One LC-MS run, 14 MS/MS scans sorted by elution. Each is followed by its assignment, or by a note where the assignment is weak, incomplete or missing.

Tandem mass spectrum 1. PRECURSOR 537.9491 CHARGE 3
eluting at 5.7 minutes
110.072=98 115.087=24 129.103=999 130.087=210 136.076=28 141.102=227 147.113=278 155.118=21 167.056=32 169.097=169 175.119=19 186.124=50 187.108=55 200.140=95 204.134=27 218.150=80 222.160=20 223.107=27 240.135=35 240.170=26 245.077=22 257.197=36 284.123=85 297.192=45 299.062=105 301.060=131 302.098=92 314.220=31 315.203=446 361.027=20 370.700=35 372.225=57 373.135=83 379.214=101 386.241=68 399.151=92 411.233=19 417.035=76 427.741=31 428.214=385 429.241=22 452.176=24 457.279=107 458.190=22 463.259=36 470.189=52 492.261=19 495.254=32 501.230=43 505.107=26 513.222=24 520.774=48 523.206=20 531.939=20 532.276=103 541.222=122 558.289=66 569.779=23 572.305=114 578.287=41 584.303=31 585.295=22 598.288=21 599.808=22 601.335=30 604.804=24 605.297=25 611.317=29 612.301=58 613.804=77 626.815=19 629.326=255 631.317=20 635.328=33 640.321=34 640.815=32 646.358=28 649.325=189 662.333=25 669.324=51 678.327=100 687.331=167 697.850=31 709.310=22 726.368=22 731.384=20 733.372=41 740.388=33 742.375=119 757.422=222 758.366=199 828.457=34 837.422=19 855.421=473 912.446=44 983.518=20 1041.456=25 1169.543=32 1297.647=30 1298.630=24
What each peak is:
129.10	b2++
130.09	y1-NH3
141.10	PA-CO internal
147.11	y1
169.10	PA internal
200.14	y2-H2O
218.15	y2
240.14	AAP internal
240.17	b2-NH3
257.20	b2
284.12	PAD internal
297.19	y3-H2O
302.10	DE[Carbamidomethyl] internal
315.20	y3
370.70	b6-NH3++
372.23	b3
373.14	DE[Carbamidomethyl]A internal
379.21	b6++
386.24	y4
399.15	PADD internal
427.74	b7++
428.21	y9++
457.28	y5
463.26	b8++
470.19	PADDA internal
492.26	y10++
495.25	y14+++
501.23	KDE[Carbamidomethyl]A internal
520.77	b9++
532.28	precursor-NH3+++
558.29	b4
569.78	b10-NH3++
572.31	y6
578.29	b10++
601.34	a5
604.80	b11-H2O++
605.30	b11-NH3++
611.32	b5-H2O
612.30	b5-NH3
613.80	b11++
629.33	b5
640.32	b12-H2O++
640.82	b12-NH3++
649.33	b12++
669.32	y7-H2O
678.33	y13++
687.33	y7
697.85	b13++
733.37	b14++
740.39	b6-NH3
742.38	y14++
757.42	b6
758.37	y8
855.42	y9
983.52	y10
1297.65	b12
ID: KKDE[Carbamidomethyl]AKPADDAAPAK
P(correct): 30%
Also possible: KKD[Carbamidomethyl]EAKPADDAAPAK (prob. 20%); [Carbamidomethyl]-KKDEAKPADDAAPAK (prob. 20%)
Measured neutral mass: 1610.825 Da

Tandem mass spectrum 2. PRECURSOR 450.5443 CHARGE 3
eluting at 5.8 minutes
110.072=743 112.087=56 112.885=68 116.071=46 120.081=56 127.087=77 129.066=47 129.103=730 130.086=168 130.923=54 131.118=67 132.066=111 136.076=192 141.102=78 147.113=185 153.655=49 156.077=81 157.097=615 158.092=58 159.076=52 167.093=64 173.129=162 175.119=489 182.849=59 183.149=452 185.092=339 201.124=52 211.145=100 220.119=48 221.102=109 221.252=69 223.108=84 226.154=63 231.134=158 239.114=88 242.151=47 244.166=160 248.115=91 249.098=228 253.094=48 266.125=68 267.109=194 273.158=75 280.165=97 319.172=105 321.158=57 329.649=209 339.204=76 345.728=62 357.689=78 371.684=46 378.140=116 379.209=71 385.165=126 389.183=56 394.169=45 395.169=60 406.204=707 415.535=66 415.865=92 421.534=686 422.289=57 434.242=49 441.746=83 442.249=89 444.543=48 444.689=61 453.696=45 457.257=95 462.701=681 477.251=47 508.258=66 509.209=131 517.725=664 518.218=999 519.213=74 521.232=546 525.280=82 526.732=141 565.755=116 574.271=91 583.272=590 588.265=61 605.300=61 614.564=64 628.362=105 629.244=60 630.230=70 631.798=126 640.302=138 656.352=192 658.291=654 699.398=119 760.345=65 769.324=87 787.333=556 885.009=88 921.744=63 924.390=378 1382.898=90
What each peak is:
110.07	immonium H
112.09	immonium R-NH3
157.10	a2
158.09	y1-NH3
175.12	y1
183.15	PI-CO internal
185.09	b2
211.15	PI internal
239.11	HE-CO internal
242.15	IQ internal
249.10	HE-H2O internal
253.09	HD internal
266.13	QH internal
267.11	HE internal
280.17	b3-H2O
319.17	y3
329.65	y6++
339.20	PIQ internal
379.21	IQH internal
385.17	y7-H2O++
389.18	y10+++
394.17	y7++
395.17	QHE internal
406.20	y4
421.53	y11+++
444.54	precursor-H2O+++
453.70	y8-H2O++
462.70	y8++
517.73	y9-H2O++
518.22	y9-NH3++
521.23	y5
526.73	y9++
574.27	y10-H2O++
583.27	y10++
631.80	y11++
658.29	y6
769.32	y7-H2O
787.33	y7
924.39	y8
ID: SPIQHEHDSGSR
P(correct): 99%
Measured neutral mass: 1348.611 Da

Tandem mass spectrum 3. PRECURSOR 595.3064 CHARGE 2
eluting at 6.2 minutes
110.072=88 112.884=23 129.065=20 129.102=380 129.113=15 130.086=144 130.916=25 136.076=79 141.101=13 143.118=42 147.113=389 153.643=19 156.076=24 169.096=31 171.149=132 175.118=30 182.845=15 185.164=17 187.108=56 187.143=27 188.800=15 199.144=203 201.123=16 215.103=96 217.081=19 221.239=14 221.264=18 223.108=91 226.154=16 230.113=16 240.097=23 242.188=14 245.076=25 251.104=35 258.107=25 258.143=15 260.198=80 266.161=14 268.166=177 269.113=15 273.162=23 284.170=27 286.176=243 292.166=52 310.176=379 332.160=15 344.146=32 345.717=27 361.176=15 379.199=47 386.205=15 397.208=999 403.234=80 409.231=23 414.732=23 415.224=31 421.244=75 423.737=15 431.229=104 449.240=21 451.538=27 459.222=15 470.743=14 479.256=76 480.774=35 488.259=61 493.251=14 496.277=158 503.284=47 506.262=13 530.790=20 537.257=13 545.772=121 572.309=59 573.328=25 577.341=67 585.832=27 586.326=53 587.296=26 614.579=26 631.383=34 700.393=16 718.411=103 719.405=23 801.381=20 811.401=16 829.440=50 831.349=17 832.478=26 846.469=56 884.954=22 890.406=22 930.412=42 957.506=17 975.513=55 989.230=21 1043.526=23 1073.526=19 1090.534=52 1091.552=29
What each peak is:
129.10	y1-H2O
130.09	y1-NH3
147.11	y1
187.11	a2
215.10	b2
242.19	y2-H2O
260.20	y2
344.15	b3
414.73	y7-H2O++
415.22	y7-NH3++
423.74	y7++
459.22	SKNE internal
479.26	y8-H2O++
488.26	y8++
503.28	y4
537.26	y9-NH3++
545.77	y9++
631.38	y5
700.39	y6-H2O
718.41	y6
801.38	b7
829.44	y7-NH3
846.47	y7
930.41	b8
957.51	y8-H2O
975.51	y8
1073.53	y9-NH3
1090.53	y9
ID: VDEQSKNELK
P(correct): 99%
Measured neutral mass: 1188.598 Da

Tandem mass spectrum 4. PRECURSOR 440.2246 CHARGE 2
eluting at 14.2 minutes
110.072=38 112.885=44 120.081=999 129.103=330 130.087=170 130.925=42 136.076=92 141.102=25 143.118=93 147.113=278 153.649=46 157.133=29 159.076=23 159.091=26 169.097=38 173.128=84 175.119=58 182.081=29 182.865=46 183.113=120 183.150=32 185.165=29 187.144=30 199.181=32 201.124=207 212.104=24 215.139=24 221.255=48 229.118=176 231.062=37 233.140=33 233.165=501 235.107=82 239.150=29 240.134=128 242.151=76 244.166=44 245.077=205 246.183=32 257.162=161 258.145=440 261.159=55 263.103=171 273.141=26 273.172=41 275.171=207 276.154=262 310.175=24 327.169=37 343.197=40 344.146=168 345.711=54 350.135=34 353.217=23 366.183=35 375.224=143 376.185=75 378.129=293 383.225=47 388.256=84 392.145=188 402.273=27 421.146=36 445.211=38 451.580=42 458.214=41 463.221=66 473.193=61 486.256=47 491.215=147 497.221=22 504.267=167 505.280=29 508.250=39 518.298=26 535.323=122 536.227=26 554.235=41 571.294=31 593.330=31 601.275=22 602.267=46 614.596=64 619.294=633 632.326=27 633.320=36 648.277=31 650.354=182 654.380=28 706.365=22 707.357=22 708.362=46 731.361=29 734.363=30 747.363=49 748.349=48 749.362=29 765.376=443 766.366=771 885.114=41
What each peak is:
120.08	immonium F
129.10	y1-H2O
130.09	y1-NH3
147.11	y1
201.12	EV-CO internal
229.12	EV internal
233.17	a2
235.11	FD-CO internal
245.08	DE internal
258.15	y2-H2O
261.16	b2
263.10	FD internal
276.15	y2
344.15	DEV internal
375.22	y3
376.19	b3
392.15	FDE internal
486.26	y4-H2O
491.22	FDEV internal
504.27	y4
601.28	y5-H2O
602.27	y5-NH3
619.29	y5
748.35	y6-H2O
766.37	y6
ID: LFDEVEK
P(correct): 99%
Measured neutral mass: 878.435 Da

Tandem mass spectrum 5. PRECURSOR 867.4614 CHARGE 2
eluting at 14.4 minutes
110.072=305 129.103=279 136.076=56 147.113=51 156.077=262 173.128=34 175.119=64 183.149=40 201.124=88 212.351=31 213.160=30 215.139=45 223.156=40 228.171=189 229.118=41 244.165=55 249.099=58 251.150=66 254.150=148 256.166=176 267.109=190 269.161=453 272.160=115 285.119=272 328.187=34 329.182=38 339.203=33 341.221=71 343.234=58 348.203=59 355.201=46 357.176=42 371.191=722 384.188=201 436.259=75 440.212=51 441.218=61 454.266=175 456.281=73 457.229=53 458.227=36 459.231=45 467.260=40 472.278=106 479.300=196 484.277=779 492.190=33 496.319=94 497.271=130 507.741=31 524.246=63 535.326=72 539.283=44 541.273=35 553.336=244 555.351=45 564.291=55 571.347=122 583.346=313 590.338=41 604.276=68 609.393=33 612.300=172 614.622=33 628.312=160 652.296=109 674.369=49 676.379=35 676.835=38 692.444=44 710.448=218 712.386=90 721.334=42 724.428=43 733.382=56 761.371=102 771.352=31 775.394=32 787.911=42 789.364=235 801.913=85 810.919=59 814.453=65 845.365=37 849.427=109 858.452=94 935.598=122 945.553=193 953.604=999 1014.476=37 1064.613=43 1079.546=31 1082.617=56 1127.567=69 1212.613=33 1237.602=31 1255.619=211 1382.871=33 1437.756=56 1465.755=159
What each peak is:
110.07	immonium H
244.17	a3
251.15	y2-H2O
254.15	b3-H2O
269.16	y2
272.16	b3
339.20	PQL internal
348.20	PIH internal
467.26	PQLQ internal
479.30	y4
507.74	b9++
524.25	b5
564.29	b10++
590.34	y5-NH3
628.31	b11++
652.30	b6
674.37	y11++
676.84	b12++
733.38	b13++
761.37	a7
771.35	b7-H2O
775.39	y13++
789.36	b7
801.91	b14++
810.92	y14++
858.45	precursor-H2O++
945.55	y8
1014.48	b9
1082.62	y9
1127.57	b10
1237.60	b11-H2O
1255.62	b11
1437.76	a13
1465.76	b13
ID: LASDHQHPQLQPIHI
P(correct): 99%
Measured neutral mass: 1732.908 Da

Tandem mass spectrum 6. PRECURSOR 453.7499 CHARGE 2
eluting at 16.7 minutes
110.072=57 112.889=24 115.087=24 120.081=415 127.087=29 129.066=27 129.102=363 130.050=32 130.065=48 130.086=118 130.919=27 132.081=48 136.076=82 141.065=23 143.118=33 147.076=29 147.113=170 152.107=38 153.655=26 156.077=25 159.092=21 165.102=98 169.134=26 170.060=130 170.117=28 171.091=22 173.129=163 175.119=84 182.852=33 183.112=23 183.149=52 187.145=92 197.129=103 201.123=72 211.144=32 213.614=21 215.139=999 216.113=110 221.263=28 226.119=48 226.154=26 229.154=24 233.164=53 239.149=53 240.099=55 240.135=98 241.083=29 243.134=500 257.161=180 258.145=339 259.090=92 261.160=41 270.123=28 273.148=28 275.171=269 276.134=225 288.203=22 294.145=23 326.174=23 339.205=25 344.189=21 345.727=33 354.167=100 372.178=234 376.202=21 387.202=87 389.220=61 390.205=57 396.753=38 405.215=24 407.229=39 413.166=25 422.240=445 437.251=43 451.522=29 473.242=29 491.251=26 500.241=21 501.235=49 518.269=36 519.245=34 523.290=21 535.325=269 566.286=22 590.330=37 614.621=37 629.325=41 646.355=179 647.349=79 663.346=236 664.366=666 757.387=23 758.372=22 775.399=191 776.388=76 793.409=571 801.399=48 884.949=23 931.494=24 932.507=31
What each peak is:
120.08	immonium F
129.10	y1-H2O
130.09	y1-NH3
147.11	y1
215.14	a2
233.16	LF-CO internal
241.08	EE-H2O internal
243.13	b2
257.16	y2-H2O
258.15	y2-NH3
259.09	EE internal
261.16	LF internal
275.17	y2
276.13	FQ internal
354.17	b3-H2O
372.18	b3
389.22	LFQ internal
390.21	ELF internal
405.22	y3-NH3
422.24	y3
519.25	EELF internal
535.33	y4
646.36	y5-H2O
664.37	y5
775.40	y6-H2O
776.39	y6-NH3
793.41	y6
ID: LEELFQK
P(correct): 99%
Measured neutral mass: 905.485 Da

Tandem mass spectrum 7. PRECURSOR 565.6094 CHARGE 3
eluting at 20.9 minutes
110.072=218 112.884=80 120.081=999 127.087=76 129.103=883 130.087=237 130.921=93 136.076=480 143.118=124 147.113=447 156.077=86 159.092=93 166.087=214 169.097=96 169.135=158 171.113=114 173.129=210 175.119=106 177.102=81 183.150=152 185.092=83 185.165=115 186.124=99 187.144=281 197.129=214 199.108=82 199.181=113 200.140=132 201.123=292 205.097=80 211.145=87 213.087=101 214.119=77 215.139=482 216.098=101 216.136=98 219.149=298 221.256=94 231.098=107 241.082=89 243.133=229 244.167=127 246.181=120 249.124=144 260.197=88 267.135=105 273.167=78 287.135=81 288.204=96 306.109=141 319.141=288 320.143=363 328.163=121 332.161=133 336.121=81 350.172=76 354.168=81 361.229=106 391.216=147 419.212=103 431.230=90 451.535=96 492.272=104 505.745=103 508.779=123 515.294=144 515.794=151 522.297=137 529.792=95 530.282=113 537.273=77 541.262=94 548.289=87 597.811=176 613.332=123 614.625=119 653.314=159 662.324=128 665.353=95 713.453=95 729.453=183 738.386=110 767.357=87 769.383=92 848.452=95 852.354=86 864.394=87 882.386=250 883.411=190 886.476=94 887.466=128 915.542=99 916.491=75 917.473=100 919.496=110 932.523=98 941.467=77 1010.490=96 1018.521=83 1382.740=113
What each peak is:
120.08	immonium F
129.10	y1-H2O
130.09	y1-NH3
147.11	y1
231.10	a2
241.08	b2-H2O
354.17	b3-H2O
505.75	y8++
537.27	y4
541.26	y9++
597.81	y10++
653.31	y11-H2O++
662.32	y11++
767.36	y6
882.39	y7
1010.49	y8
ID: EEIELAKDTEDFQK
P(correct): 99%
Measured neutral mass: 1693.806 Da

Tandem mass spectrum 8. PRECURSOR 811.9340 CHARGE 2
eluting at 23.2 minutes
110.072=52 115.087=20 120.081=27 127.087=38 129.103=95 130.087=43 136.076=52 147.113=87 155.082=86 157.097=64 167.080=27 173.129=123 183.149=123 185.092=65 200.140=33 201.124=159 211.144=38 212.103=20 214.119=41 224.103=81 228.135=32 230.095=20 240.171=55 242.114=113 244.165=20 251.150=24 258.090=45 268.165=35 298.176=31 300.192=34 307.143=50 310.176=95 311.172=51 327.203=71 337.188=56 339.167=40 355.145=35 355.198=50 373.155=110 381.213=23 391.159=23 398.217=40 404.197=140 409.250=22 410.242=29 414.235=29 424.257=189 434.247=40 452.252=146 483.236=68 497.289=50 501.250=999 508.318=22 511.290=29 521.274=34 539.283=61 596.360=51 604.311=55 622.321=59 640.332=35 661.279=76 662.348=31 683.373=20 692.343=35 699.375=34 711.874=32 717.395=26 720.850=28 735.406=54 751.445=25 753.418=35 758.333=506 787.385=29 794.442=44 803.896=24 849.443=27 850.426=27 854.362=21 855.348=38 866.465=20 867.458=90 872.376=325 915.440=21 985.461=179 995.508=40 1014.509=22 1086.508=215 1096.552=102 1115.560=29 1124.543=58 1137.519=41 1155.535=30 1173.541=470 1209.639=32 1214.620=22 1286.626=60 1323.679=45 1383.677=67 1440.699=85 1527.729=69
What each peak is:
129.10	y1-H2O
130.09	y1-NH3
136.08	immonium Y
147.11	y1
173.13	a2
201.12	b2
300.19	b3
310.18	y2
409.25	y3
414.24	b4
508.32	y4
662.35	y11++
711.87	y12++
751.45	y6
849.44	y7-NH3
866.47	y7
995.51	y8
1096.55	y9
1115.56	b10
1209.64	y10
1214.62	b11
1323.68	y11
ID: SLVNLTEDKDVVYK
P(correct): 90%
Measured neutral mass: 1621.853 Da

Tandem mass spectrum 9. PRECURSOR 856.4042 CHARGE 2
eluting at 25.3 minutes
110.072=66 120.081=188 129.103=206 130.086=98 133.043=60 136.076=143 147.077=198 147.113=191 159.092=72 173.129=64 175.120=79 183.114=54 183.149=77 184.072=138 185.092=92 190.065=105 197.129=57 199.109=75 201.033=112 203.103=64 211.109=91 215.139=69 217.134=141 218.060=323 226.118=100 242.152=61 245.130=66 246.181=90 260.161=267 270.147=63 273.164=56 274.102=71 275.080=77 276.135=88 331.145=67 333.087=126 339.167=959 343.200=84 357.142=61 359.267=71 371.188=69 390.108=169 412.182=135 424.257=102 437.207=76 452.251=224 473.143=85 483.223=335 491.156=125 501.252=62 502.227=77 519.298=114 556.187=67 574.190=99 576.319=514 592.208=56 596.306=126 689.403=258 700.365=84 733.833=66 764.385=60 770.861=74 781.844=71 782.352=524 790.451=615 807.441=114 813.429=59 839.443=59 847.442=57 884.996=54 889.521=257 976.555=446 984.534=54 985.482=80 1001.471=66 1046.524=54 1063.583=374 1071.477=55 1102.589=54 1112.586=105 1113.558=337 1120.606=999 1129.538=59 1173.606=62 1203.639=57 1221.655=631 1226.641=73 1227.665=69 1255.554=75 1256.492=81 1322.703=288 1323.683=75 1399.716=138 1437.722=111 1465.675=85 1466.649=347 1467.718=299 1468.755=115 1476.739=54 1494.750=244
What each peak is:
129.10	y1-H2O
130.09	y1-NH3
133.04	immonium C(cam)
147.11	y1
185.09	TT-H2O internal
190.07	a2
197.13	TL-H2O internal
203.10	TT internal
215.14	TL internal
218.06	b2
246.18	y2
274.10	GDT internal
275.08	b3
331.15	LGC[Carbamidomethyl] internal
333.09	C[Carbamidomethyl]GD internal
359.27	y3
390.11	b4
473.14	b5-H2O
491.16	b5
519.30	y4
574.19	b6-H2O
576.32	y5
592.21	b6
689.40	y6
790.45	y7
889.52	y8
976.56	y9
1063.58	y10
1102.59	y11-H2O
1120.61	y11
1203.64	y12-H2O
1221.66	y12
1322.70	y13
1437.72	y14
1476.74	y15-H2O
1494.75	y15
ID: GC[Carbamidomethyl]GDTTGSSVTLGC[Carbamidomethyl]LVK
P(correct): 99%
Measured neutral mass: 1710.794 Da

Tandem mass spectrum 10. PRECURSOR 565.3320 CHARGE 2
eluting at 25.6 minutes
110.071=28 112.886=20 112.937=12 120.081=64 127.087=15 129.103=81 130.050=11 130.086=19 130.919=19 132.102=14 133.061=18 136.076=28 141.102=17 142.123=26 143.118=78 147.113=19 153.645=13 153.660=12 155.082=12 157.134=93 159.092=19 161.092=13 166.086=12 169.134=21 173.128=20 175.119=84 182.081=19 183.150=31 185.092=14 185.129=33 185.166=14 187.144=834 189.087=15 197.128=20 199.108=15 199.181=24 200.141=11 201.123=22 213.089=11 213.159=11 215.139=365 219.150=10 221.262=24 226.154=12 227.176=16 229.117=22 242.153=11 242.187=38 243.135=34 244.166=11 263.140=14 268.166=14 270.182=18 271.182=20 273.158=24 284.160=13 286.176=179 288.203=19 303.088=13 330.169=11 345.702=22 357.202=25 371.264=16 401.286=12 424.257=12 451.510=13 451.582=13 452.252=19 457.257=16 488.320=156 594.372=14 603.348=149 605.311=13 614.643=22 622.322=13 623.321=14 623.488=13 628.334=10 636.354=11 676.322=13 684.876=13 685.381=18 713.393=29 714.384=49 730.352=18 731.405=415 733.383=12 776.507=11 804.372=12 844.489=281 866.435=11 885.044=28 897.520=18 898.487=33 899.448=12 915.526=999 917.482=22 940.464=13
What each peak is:
157.13	IA-CO internal
173.13	SL-CO internal
175.12	y1
185.13	IA internal
187.14	a2
197.13	b2-H2O
199.18	LI-CO internal
201.12	SL internal
215.14	b2
227.18	LI internal
268.17	b3-H2O
286.18	b3
288.20	y2
357.20	y6-H2O++
401.29	y3
488.32	y4
603.35	y5
713.39	y6-H2O
714.38	y6-NH3
731.41	y6
844.49	y7
897.52	y8-H2O
915.53	y8
ID: TIAIQDSLIR
P(correct): 99%
Measured neutral mass: 1128.649 Da

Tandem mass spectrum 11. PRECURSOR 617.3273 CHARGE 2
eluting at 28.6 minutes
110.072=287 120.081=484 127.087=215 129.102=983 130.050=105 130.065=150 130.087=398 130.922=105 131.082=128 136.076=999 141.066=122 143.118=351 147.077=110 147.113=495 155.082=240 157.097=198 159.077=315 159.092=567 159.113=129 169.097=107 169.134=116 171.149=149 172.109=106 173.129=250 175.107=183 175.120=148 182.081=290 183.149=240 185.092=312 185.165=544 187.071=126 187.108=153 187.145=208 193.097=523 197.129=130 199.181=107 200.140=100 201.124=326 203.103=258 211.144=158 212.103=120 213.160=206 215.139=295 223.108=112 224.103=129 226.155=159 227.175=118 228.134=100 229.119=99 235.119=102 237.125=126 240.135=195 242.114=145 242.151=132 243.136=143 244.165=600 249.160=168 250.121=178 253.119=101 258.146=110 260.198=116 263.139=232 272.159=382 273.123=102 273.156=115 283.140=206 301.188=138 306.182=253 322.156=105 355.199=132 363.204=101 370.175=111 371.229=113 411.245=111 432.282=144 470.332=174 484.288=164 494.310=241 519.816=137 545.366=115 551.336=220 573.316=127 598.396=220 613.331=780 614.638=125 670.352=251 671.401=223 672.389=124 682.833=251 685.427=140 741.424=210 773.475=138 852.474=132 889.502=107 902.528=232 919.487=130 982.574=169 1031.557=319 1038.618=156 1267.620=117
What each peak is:
129.10	y1-H2O
130.09	y1-NH3
147.11	y1
175.11	a2
185.09	b2-H2O
203.10	b2
432.28	y4
545.37	y5
773.48	y7
902.53	y8
1031.56	y9
ID: TTEEDIISVVK
P(correct): 80%
Measured neutral mass: 1232.640 Da

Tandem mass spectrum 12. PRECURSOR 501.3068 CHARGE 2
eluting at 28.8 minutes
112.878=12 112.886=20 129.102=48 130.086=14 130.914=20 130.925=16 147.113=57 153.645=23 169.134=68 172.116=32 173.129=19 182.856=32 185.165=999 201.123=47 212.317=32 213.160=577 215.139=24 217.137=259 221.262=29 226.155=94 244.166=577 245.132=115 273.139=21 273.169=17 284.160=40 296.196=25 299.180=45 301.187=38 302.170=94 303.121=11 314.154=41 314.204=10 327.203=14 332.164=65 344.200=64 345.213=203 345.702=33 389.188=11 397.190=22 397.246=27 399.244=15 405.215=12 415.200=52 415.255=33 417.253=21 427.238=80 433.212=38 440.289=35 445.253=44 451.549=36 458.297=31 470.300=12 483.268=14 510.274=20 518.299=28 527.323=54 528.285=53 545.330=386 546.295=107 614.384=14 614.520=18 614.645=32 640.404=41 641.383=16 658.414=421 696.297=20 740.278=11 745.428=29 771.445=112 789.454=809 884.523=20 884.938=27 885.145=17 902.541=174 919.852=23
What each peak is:
129.10	y1-H2O
130.09	y1-NH3
147.11	y1
173.13	IS-CO internal
185.17	a2
201.12	IS internal
213.16	b2
215.14	LT internal
217.14	LM-CO internal
226.16	y2-H2O
244.17	y2
245.13	LM internal
273.17	y5++
284.16	SLT-H2O internal
302.17	SLT internal
314.15	MIS-H2O internal
327.20	y3-H2O
332.16	MIS internal
344.20	b3
345.21	y3
415.26	ISLT internal
440.29	y4-H2O
458.30	y4
527.32	y5-H2O
545.33	y5
640.40	y6-H2O
641.38	y6-NH3
658.41	y6
771.45	y7-H2O
789.45	y7
884.52	y8-H2O
902.54	y8
ID: VLMISLTPK
P(correct): 99%
Measured neutral mass: 1000.599 Da

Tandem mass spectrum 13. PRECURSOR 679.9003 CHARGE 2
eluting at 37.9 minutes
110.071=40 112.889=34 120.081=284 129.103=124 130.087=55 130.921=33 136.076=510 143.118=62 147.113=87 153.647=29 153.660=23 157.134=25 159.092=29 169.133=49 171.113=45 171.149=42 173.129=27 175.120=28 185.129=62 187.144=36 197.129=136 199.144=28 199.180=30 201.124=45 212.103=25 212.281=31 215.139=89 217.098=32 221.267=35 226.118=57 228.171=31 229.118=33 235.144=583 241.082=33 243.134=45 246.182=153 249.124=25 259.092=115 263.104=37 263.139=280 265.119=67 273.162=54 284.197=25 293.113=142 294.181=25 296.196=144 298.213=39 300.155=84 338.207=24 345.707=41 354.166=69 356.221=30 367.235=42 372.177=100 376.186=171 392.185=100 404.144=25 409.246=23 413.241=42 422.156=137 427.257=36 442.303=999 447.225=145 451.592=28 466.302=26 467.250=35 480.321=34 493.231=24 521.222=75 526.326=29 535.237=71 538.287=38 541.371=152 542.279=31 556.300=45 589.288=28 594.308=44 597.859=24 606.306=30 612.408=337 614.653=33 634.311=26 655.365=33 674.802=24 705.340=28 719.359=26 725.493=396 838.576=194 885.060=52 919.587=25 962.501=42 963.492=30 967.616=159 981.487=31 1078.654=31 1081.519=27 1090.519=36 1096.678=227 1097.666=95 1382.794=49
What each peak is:
129.10	y1-H2O
130.09	y1-NH3
136.08	immonium Y
143.12	AV-CO internal
147.11	y1
157.13	LA-CO internal
169.13	VP-CO internal
171.11	AV internal
171.15	VV-CO internal
185.13	LA internal
197.13	VP internal
199.14	VV internal
215.14	EL-CO internal
228.17	y2-H2O
235.14	a2
241.08	EE-H2O internal
243.13	EL internal
246.18	y2
259.09	EE internal
263.14	b2
265.12	YE-CO internal
284.20	LAV internal
293.11	YE internal
296.20	VPV internal
298.21	LLA internal
338.21	ELL-H2O internal
354.17	EEL-H2O internal
356.22	ELL internal
367.24	AVPV internal
372.18	EEL internal
392.19	b3
404.14	YEE-H2O internal
422.16	YEE internal
427.26	ELLA internal
442.30	y4
493.23	a4
521.22	b4
535.24	YEEL internal
541.37	y5
612.41	y6
634.31	b5
725.49	y7
838.58	y8
967.62	y9
1078.65	y10-H2O
ID: VYEELLAVPVVK
P(correct): 99%
Measured neutral mass: 1357.786 Da

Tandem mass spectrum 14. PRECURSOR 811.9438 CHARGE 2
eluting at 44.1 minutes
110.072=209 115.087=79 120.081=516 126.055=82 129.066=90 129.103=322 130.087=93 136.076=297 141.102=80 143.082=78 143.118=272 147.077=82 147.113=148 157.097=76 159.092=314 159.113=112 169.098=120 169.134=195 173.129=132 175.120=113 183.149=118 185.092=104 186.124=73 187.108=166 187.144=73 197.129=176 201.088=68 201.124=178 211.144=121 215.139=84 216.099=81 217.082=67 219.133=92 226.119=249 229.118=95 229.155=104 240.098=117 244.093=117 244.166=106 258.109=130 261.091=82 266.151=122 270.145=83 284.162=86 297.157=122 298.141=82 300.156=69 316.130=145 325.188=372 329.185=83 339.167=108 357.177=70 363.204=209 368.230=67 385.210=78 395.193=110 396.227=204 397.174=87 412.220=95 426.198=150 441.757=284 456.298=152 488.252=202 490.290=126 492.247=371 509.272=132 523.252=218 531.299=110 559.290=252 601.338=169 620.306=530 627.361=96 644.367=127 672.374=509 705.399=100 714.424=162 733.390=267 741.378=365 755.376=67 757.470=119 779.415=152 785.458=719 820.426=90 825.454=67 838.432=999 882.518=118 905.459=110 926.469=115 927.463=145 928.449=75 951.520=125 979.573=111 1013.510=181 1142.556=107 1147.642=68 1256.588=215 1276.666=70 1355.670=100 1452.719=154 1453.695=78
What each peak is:
136.08	immonium Y
141.10	a2
169.10	b2
201.12	y2-H2O
219.13	y2
266.15	PPA internal
297.16	b3
298.14	PAE internal
325.19	PQV internal
329.19	y3-H2O
363.20	PPPA internal
368.23	a4
395.19	PPAE internal
396.23	b4
426.20	PAEQ internal
488.25	PQVY internal
492.25	PPPAE internal
523.25	PPAEQ internal
559.29	b5
601.34	PQVYI internal
620.31	PPPAEQ internal
672.37	b6
714.42	PQVYIL internal
741.38	y7
785.46	b7
820.43	y8-H2O
838.43	y8
882.52	b8
951.52	y9
979.57	b9
1147.64	b11
ID: APQVYILPPPAEQLS
P(correct): 99%
Measured neutral mass: 1621.873 Da

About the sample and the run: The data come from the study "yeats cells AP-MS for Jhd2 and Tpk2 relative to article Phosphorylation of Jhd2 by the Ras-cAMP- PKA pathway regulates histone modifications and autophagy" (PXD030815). Species sampled: Saccharomyces cerevisiae. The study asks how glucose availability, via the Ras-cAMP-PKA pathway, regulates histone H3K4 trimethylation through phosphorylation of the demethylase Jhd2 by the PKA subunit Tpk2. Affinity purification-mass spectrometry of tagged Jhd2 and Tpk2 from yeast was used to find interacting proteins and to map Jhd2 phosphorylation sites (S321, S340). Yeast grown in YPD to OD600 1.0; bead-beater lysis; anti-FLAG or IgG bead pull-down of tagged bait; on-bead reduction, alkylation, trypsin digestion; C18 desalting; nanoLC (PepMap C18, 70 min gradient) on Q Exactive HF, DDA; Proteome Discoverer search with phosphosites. Conditions of this sample: material: affinity-purified protein complexes from cell lysate; medium: YPD rich medium; time: grown to OD600 1.0; extract: anti-FLAG or IgG bead affinity purification, on-bead trypsin digest. The peptides result from digestion with trypsin. Data were collected with HCD fragmentation on Q Exactive HF.